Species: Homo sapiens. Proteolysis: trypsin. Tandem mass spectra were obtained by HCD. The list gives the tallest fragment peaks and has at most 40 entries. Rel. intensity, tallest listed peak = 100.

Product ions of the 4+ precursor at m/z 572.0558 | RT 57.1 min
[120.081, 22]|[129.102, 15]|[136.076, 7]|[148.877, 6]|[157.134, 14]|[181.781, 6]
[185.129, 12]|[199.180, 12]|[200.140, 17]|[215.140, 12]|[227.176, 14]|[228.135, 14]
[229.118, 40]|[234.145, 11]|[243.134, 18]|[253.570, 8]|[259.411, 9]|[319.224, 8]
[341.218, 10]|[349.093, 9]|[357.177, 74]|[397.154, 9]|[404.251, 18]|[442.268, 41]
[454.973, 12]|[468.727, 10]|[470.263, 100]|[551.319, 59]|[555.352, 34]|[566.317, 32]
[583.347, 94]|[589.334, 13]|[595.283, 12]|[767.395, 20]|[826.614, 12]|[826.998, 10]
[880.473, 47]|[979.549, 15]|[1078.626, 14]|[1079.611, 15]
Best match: LENILLDSN(+0.98)GHVVLTDFGLSK
Match probability: 99%
Other contenders: none found
Molecular formula: C102H165N25O34 | Calculated monoisotopic mass: 2284.1951 Da | Precursor mass error: -0.4 ppm | Backbone bonds with an ion: 11 of 20 | Organism: Homo sapiens | Measured neutral mass: 2284.194 Da | Order not shown by the fragments: L1-E2, L6-H11, T15-D16, G18-L19, S20-K21
Matched peaks: y2 at 234.145; y4 at 404.251; y5 at 551.319; y7 at 767.395; y8 at 880.473; y9 at 979.549; y10 at 1078.626; b2 at 243.134; b3 at 357.177; b4 at 470.263; b5 at 583.347; y1-H2O at 129.102; b5-NH3 at 566.317; a2 at 215.140; a4 at 442.268; a5 at 555.352; int IL-CO at 199.180; int NI-CO at 200.140; int IL at 227.176; int NI at 228.135; int LD at 229.118; int NIL at 341.218; imm F at 120.081